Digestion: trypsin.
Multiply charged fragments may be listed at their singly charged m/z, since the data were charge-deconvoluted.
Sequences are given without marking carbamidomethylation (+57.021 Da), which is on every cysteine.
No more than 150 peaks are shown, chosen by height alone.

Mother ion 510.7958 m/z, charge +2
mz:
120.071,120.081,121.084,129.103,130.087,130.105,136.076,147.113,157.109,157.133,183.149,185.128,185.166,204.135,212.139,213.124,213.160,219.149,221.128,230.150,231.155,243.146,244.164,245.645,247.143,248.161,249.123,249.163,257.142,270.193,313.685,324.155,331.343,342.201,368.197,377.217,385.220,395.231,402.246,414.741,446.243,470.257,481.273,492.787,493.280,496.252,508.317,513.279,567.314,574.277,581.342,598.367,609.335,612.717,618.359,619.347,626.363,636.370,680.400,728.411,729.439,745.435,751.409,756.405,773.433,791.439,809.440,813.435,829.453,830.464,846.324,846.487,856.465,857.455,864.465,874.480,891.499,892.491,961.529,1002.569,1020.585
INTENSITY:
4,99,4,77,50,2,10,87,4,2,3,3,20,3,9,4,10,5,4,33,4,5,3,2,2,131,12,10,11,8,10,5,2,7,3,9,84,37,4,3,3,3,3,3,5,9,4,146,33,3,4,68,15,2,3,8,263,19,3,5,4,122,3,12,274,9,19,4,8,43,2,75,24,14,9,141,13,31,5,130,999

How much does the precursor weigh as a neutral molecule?
(m/z − 1.00728) × 2 = 1019.577 Da.

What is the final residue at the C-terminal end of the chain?
That is lysine (K).

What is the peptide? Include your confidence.
1) RLDQLFTK | very high

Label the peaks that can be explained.
immonium F at 120.081 | immonium F 13C at 121.084 | y1-H2O at 129.103 | y1-NH3 at 130.087 | y1-H2O 13C at 130.105 | y1 at 147.113 | int FT-CO at 221.128 | y2-H2O at 230.150 | y2-H2O 13C at 231.155 | y2 at 248.161 | int FT at 249.123 | y2 13C at 249.163 | b4(2+) at 257.142 | b2 at 270.193 | b5(2+) at 313.685 | b3-NH3 at 368.197 | y3-H2O at 377.217 | b3 at 385.220 | y3 at 395.231 | b4-NH3 at 496.252 | y4 at 508.317 | b4 at 513.279 | a5 at 598.367 | b5-NH3 at 609.335 | y5-H2O at 618.359 | y5-NH3 at 619.347 | b5 at 626.363 | y5 at 636.370 | a6 at 745.435 | b6-NH3 at 756.405 | b6 at 773.433 | a7 at 846.487 | b7-H2O at 856.465 | b7-NH3 at 857.455 | b7 at 874.480 | prec at 1020.585

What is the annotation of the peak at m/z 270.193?
Ion b2 is the peak at m/z 270.193: the first 2 residues (RL), charge 1+.